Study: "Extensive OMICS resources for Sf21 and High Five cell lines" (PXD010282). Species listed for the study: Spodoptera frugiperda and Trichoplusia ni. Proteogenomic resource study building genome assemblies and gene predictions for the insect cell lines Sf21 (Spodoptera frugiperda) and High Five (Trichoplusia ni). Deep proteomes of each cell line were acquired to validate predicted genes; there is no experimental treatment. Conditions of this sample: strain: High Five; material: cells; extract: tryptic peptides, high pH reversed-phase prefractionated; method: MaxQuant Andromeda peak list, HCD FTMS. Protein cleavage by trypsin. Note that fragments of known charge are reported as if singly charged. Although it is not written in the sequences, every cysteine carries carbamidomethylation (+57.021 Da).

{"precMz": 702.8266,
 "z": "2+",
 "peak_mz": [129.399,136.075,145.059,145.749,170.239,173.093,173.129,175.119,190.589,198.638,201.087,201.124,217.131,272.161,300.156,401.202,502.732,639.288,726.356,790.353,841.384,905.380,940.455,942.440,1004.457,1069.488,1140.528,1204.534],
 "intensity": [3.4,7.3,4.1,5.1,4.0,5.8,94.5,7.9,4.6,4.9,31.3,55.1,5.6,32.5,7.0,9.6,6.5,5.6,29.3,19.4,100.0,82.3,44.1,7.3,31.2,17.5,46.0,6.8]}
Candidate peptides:
  SIAEVN(+0.98)GFYTM(+15.99)R (firm, 99%)
Chemical formula: C61H93N15O21S
Bonds covered: 6 of 11
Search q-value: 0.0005
Protein match: ER membrane protein complex subunit 10 (LOC113508312, A0A7E5X330)
Species: Trichoplusia ni
Stretches of unproven order: S1-I2, G7-M11
Annotated peaks:
ion	m/z
y7-CH4SO	841.384
a2	173.129
y7	905.380
b2	201.124
y10-CH4SO	1140.528
y8-CH4SO	940.455
b3	272.161
internal AE	201.087
y8	1004.457
y6-CH4SO	726.356
y6	790.353
b4	401.202
y1	175.119
imm(Y)	136.075
internal AEV	300.156
y10	1204.534
y8^2	502.732
internal AE-CO	173.093